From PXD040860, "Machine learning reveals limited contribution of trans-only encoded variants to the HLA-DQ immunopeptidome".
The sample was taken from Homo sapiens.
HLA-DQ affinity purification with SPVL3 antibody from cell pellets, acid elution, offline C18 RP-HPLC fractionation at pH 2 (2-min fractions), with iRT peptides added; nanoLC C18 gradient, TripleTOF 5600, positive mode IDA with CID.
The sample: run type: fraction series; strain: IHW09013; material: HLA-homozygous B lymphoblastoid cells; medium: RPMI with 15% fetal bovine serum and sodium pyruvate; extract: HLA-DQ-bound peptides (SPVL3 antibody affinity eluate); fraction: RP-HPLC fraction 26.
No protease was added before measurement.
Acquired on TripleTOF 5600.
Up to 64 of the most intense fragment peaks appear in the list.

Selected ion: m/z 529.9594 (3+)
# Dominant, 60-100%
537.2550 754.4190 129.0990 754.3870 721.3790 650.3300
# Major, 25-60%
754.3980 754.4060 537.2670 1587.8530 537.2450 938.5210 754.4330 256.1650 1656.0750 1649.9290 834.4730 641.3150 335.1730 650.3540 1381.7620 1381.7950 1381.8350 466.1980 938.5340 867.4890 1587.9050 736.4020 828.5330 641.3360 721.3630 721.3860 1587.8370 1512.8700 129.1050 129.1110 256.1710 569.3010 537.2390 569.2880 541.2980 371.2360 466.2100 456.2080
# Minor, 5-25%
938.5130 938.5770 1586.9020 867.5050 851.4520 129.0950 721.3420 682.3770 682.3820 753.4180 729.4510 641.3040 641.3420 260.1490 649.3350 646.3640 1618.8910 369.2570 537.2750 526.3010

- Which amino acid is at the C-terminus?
  It is glycine (G).

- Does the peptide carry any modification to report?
  None to report.

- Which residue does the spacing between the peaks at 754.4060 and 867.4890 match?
  Measured gap 113.0830 versus residue mass 113.0841: a match to leucine or isoleucine (L/I).

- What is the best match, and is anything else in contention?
  GKPTEGALIALAMKMG (confident)

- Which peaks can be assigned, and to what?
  {"256.1650": "internal ALA", "335.1730": "y3", "456.2080": "internal PTEGA", "466.2100": "y4", "526.3010": "b11(2+)", "537.2550": "y5", "569.2880": "internal PTEGAL", "641.3150": "b7", "650.3300": "y6", "682.3820": "b14-H2O(2+)", "721.3790": "y7", "736.4020": "b8-H2O", "754.4060": "b8", "834.4730": "y8", "867.4890": "b9", "938.5340": "b10", "1381.7950": "b14", "1512.8700": "b15", "1587.8530": "precursor"}

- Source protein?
  Calcium-transporting ATPase type 2C member 1 (ATP2C1, P98194), residues 423 to 438.

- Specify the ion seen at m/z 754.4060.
  At m/z 754.4060: b8, corresponding to the first 8 residues (GKPTEGAL), charge 1+.

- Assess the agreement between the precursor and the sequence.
  The expected m/z is 529.9581, making the error +2.5 ppm.

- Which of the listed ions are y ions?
  y3, y4, y5, y6, y7 and y8.